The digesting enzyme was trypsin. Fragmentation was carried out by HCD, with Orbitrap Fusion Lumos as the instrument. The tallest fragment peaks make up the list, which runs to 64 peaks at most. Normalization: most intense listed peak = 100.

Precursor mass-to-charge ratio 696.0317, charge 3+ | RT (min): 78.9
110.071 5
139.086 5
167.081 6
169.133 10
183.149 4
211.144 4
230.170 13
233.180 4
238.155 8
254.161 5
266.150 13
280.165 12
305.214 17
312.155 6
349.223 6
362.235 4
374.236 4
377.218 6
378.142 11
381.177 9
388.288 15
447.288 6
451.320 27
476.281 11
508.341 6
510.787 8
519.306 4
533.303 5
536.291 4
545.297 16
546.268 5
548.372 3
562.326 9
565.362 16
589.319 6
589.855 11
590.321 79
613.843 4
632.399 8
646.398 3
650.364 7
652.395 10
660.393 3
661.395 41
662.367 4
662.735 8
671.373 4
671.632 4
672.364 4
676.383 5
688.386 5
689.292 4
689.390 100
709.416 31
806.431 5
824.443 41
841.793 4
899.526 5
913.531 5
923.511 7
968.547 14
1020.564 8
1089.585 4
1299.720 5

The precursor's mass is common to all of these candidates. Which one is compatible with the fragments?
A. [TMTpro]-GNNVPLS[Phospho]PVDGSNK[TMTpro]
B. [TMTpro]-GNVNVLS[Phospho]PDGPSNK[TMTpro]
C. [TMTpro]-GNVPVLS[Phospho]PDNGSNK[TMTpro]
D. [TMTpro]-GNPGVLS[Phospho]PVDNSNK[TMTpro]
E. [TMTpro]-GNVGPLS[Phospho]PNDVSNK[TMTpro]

Select A ([TMTpro]-GNNVPLS[Phospho]PVDGSNK[TMTpro]).

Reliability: very strong
Fragment ions: 183.149: int(PL-CO), 211.144: int(PL), 305.214: whole tag, 312.155: int(PVD), 362.235: b1, 378.142: int(PLS[Phospho]), 451.320: y1, 476.281: b2, 510.787: y7++, 545.297: y8-H3PO4++, 562.326: a3, 565.362: y2, 590.321: b3, 650.364: y10-H3PO4++, 652.395: y3, 661.395: a4, 671.373: b4-H2O, 672.364: b4-NH3, 689.292: int(PLS[Phospho]PVD), 689.390: b4, 709.416: y4, 806.431: y5-H2O, 824.443: y5, 899.526: b6, 923.511: y6, 968.547: b7-H3PO4, 1020.564: y7, 1089.585: y8-H3PO4, 1299.720: y10-H3PO4